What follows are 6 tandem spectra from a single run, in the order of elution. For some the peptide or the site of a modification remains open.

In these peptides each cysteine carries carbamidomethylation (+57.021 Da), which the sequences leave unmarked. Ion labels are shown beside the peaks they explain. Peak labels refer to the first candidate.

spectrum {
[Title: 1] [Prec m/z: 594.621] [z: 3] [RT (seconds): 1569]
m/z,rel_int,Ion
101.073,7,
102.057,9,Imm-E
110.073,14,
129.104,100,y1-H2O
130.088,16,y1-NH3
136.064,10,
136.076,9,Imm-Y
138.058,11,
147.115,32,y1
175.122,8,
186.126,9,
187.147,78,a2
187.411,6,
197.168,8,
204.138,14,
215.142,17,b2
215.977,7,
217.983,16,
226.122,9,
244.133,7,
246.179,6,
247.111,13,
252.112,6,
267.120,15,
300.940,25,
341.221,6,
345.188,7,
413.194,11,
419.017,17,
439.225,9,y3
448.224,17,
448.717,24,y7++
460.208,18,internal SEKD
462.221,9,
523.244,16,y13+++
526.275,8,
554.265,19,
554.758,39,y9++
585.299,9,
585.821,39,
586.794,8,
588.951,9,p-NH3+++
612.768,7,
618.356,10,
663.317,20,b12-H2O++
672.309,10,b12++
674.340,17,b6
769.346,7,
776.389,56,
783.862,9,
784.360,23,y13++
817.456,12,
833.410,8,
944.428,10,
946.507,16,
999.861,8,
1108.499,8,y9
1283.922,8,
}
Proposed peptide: TLSEKDPDN[+0.9840]RADYEK (moderate, 65%)

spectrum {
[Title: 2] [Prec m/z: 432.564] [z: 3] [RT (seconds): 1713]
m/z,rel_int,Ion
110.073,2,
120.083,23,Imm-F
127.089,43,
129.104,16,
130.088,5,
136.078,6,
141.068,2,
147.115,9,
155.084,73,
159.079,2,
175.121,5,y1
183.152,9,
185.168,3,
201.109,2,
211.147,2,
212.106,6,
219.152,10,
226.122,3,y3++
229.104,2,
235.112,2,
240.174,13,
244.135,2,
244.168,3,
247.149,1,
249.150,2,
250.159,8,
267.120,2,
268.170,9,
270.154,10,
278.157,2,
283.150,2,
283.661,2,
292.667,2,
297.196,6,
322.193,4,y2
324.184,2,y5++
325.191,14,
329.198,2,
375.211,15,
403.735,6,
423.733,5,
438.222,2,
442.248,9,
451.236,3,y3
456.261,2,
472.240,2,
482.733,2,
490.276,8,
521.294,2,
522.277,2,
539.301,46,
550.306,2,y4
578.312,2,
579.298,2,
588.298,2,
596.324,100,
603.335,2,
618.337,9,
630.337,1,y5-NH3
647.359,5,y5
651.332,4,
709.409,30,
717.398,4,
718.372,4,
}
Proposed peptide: RKEM[+15.9949]SPVEFR selected as M+1 (low, 55%)

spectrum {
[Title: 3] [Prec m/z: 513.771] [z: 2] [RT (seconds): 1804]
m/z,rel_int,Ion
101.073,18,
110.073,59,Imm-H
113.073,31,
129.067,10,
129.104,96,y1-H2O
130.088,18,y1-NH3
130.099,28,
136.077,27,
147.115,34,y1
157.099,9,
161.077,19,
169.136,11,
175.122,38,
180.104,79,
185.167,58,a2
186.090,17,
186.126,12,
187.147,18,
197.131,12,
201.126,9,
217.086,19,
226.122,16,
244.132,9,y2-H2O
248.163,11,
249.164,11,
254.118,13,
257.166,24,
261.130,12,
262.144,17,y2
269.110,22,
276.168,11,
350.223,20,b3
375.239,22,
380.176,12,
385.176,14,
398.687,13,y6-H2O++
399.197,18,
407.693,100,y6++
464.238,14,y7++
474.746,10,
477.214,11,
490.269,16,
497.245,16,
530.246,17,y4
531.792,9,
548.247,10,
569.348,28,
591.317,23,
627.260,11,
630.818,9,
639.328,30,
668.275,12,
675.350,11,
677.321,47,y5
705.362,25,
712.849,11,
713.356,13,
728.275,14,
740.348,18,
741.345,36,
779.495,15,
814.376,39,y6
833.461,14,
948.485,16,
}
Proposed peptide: VIHFMHDK (very high, 99%)
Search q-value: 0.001

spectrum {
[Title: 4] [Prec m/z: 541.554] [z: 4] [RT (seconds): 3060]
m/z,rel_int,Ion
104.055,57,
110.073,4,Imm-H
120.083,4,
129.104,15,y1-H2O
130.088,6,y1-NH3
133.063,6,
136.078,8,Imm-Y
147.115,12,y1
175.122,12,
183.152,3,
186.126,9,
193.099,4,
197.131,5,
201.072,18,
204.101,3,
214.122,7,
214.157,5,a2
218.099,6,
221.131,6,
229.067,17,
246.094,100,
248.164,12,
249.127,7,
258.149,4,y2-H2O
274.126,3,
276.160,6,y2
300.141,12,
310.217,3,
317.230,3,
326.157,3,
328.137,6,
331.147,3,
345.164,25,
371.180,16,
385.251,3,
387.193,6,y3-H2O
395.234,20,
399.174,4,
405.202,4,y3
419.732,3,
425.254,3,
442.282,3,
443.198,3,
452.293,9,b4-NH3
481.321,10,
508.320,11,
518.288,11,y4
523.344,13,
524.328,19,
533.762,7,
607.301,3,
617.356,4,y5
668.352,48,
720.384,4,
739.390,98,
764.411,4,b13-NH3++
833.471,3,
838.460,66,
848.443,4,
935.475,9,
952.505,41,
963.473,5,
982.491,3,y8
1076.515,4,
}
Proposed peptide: QIKVPIYSHLSYDVLEEK selected as M+2 (high, 90%)
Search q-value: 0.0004
From protein: Pantothenate kinase (coaA, A0A1D2KVT5)
Location: 163-180

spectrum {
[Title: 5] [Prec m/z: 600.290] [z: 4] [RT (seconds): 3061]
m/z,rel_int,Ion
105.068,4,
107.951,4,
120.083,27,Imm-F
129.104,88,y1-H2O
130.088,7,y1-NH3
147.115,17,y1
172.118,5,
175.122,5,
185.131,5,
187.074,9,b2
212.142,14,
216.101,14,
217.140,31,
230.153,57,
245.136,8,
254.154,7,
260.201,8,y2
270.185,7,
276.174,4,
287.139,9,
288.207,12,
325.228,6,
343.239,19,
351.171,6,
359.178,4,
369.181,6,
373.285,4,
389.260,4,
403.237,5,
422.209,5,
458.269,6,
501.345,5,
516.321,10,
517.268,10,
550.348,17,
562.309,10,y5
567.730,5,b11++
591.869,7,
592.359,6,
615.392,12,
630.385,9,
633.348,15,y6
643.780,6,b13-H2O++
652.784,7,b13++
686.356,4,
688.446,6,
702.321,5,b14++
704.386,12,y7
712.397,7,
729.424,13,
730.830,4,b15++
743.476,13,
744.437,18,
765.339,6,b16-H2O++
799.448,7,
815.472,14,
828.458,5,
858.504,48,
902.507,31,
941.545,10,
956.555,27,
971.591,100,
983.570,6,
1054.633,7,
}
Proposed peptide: EGN[+0.9840]GHGCGHNLLGVGSFAAACALK (moderate, 65%) or EGNGHGCGHN[+0.9840]LLGVGSFAAACALK (very low, 15%)

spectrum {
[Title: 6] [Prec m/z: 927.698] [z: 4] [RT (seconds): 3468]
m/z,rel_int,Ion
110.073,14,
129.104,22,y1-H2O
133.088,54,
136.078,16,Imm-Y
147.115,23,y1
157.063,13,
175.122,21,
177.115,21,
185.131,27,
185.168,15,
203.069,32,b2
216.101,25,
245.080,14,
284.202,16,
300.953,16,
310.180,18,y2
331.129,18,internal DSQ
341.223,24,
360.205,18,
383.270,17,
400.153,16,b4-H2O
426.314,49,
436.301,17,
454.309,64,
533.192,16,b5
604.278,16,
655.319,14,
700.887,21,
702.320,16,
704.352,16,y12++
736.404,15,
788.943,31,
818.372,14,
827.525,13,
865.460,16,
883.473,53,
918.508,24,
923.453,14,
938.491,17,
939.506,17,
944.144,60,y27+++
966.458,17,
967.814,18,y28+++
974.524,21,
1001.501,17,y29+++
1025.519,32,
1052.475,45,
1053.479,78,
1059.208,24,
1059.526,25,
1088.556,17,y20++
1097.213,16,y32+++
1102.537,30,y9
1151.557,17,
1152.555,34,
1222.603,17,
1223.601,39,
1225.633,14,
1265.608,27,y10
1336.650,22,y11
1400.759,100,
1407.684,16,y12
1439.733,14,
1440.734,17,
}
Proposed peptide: SDSQDTATAPN[+0.9840]GGKAEPLSVTAAEAAYGDMFKDVYK selected as M+1 (moderate, 75%) or SDSQDTATAPNGGKAEPLSVTAAEAAYGDMFKDVYK selected as M+2 (very low, 15%)
From protein: peptidylprolyl isomerase (BTBSAS_90081, A0A1D2KYS8)
Location: 183-218

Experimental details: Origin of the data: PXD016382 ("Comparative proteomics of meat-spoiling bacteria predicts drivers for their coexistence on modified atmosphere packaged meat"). The sample: material: bacterial cells; medium: meat simulation medium; time: exponential growth phase. The digesting enzyme was trypsin. Mass spectrometer Q Exactive HF-X, fragmentation HCD.